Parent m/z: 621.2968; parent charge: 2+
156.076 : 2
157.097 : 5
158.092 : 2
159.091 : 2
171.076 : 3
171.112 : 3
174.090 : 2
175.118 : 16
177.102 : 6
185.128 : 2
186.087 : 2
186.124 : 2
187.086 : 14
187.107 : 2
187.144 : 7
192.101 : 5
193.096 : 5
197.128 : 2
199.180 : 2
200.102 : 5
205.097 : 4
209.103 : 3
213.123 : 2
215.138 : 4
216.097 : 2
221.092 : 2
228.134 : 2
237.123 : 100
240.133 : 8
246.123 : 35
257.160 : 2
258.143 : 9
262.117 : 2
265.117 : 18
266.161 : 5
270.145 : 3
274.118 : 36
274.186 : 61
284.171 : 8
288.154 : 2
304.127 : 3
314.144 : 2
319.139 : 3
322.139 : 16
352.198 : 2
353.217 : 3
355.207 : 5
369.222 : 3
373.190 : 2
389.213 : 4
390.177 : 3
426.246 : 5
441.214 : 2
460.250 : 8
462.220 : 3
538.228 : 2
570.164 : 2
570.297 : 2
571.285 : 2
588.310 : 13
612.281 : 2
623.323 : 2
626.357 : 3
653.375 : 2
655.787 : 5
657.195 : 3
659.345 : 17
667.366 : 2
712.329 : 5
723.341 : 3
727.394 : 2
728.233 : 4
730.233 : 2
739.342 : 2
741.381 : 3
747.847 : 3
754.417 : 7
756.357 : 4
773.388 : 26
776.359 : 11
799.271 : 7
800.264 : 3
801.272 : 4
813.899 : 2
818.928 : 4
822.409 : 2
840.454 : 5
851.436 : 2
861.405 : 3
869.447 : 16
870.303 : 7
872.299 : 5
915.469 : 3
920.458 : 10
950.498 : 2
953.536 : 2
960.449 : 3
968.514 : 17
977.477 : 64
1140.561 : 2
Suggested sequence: TYGFNAQADVR
Certainty: 0.99
Modifications: none
Formula: C54H80N16O18
Error: -3.7 ppm
Bond coverage: 9 of 10
Protein: UDP-N-acetylmuramate--L-alanine ligase (murC, Q5LU62)
Organism: Ruegeria pomeroyi
Stretches of unproven order: T1-Y2
Peak identities: 237.123 a2 | 977.477 y9 | 274.186 y2 | 773.388 y7 | 265.117 b2 | 659.345 y6 | 175.118 y1 | 322.139 b3 | 588.310 y5 | 920.458 y8 | 460.250 y4 | 177.102 internal-GF-CO | 200.102 internal-AQ | 193.096 internal-YG-CO | 756.357 y7-NH3 | 389.213 y3 | 205.097 internal-GF | 304.127 b3-H2O | 960.449 y9-NH3 | 319.139 internal-GFN | 390.177 internal-GFNA | 158.092 y1-NH3 | 262.117 internal-FN | 221.092 internal-YG | 571.285 y5-NH3 | 257.160 y2-NH3 | 186.087 internal-NA | 314.144 internal-NAQ | 570.297 y5-H2O

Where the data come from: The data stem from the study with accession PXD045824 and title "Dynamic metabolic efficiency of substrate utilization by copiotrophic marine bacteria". Organisms in this study: Alteromonas macleodii and Ruegeria pomeroyi DSS-3. Sample details: strain: DSS-3; material: cells; medium: acetate. Digested with trypsin. Instrument | Orbitrap Fusion.